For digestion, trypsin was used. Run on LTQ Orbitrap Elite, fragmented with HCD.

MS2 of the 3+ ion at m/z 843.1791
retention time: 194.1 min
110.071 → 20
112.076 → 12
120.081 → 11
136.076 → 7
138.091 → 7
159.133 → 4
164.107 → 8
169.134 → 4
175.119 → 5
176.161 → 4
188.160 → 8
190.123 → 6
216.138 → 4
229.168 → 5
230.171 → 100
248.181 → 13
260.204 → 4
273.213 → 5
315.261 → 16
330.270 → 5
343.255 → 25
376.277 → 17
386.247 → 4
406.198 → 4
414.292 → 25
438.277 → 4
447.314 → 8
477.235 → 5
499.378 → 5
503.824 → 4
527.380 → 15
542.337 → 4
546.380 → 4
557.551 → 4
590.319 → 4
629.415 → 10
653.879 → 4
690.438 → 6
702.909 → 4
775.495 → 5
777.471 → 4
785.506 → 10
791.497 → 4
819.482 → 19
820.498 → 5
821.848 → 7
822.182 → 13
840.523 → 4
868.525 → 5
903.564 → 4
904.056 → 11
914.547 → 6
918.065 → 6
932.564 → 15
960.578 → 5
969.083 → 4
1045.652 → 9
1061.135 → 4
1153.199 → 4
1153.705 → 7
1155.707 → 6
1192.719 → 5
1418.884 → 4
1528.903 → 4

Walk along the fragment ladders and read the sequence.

The precursor has m/z 843.1791 and charge 3+, which gives a neutral mass of 2526.515 Da.

y ladder, starting at 19.018 for water plus a proton, read from the C-terminus:
y1 376.277: +357.259 = K(+229.16)
y2 447.314: +71.037 = A
y3 546.380: +99.066 = V
What is left from the last y ion to MH+: 1981.14 = residues left unassigned

The b series is read from the N-terminus and starts from a proton (1.007):
b1 343.255: +342.248 = L/I with the terminal +229.16
b2 414.292: +71.037 = A
b3 527.380: +113.088 = L/I
b4 690.438: +163.058 = Y
b5 819.482: +129.044 = E
b6 932.564: +113.082 = L/I
b7 1045.652: +113.088 = L/I
b8 1192.719: +147.067 = F

Given the precursor mass, the b ion at 1192.719 and the y ion at 546.380 break bonds that are 789.43 apart: residues left unassigned

Combined: [TMT6plex]-LALYELLF[789.43]VAK[TMT6plex]. These steps give only the mass of each gap. Read L as L or I.

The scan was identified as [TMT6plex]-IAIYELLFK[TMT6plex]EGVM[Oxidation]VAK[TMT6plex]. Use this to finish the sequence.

K[TMT6plex]EGVM[Oxidation] accounts for the 789.43 gap (calc. 789.426).
Peptide mass: 2526.510 Da (calculated).

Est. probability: 0.99
Marked peaks: 120.08 -> F immonium; 136.08 -> Y immonium; 230.17 -> tag ion; 315.26 -> a1; 343.26 -> b1; 376.28 -> y1; 406.20 -> int IYE; 414.29 -> b2; 447.31 -> y2; 477.24 -> int AIYE; 499.38 -> a3; 527.38 -> b3; 546.38 -> y3; 629.42 -> y4-CH4SO; 690.44 -> b4; 775.50 -> b9(2+); 785.51 -> y6-CH4SO; 819.48 -> b5; 821.85 -> precursor-CH4SO(3+); 822.18 -> precursor-CH4SO(3+) M+1; 868.53 -> b11(2+); 914.55 -> y7-CH4SO; 918.07 -> b12(2+); 932.56 -> b6; 1045.65 -> b7; 1192.72 -> b8; 1418.88 -> y9-CH4SO